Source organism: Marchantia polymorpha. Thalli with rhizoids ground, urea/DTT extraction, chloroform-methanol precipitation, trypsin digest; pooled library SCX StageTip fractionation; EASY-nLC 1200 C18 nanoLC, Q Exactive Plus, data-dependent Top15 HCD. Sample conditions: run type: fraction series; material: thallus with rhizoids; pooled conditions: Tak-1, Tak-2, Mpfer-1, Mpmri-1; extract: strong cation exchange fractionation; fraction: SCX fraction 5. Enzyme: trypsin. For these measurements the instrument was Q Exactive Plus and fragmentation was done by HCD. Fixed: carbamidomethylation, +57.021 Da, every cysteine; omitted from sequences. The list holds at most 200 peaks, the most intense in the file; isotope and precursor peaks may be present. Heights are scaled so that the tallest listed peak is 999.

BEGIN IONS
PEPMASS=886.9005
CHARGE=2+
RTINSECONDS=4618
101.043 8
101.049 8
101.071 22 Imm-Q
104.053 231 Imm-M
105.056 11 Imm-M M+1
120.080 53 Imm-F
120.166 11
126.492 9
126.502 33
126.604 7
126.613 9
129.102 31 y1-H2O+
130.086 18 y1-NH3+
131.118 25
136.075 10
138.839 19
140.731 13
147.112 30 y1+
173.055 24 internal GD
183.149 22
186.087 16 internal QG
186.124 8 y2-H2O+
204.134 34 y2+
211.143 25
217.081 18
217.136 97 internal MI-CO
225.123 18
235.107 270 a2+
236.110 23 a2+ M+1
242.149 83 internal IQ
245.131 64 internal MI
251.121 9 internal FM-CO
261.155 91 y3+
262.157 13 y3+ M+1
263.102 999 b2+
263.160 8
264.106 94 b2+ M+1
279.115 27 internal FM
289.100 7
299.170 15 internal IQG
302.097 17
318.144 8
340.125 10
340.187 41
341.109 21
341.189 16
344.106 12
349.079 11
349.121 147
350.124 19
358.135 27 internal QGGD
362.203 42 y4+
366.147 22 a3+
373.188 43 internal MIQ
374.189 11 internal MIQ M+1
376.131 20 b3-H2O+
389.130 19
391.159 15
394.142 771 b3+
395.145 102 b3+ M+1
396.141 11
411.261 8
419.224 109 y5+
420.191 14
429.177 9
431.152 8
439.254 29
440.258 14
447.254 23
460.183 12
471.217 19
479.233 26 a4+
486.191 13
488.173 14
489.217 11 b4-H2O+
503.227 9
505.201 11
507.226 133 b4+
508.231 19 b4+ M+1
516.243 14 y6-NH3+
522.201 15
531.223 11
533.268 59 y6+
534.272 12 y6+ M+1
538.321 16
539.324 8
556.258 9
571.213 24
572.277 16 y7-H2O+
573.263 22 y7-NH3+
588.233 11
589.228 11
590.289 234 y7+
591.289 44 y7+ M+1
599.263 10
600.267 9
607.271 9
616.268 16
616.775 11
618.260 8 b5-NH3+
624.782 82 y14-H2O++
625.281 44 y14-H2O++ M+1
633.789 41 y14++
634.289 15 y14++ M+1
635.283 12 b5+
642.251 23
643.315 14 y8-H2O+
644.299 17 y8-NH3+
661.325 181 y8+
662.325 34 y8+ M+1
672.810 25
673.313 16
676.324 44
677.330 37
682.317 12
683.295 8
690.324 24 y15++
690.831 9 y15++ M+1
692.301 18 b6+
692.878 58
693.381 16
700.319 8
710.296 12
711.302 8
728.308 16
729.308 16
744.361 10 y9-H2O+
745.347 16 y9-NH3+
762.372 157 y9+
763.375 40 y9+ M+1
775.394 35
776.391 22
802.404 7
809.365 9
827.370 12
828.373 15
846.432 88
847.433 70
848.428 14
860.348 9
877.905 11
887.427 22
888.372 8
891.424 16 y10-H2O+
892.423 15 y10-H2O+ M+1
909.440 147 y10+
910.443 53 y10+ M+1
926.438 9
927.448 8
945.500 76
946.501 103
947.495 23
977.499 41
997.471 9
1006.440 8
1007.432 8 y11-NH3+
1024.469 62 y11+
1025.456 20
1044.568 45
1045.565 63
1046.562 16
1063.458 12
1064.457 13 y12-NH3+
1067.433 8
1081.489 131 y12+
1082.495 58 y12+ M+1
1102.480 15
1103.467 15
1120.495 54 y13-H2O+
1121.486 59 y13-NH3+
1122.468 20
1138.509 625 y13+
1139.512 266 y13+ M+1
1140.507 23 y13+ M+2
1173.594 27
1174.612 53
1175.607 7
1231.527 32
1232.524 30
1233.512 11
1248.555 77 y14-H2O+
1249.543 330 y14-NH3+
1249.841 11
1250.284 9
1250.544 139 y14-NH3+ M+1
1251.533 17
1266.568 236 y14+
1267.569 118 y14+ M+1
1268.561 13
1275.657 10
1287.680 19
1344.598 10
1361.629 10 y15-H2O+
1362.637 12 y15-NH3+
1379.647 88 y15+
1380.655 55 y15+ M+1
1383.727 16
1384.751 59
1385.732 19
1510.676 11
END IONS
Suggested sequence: DFMIQGGDFTAGNGTGGK
Probability: 99%
PTMs: none; Monoisotopic mass: 1771.7835 Da; Precursor mass error: +1.6 ppm; Intensity explained: 75%; Precursor neutral mass: 1771.786 Da; Stretches of unproven order: D1-F2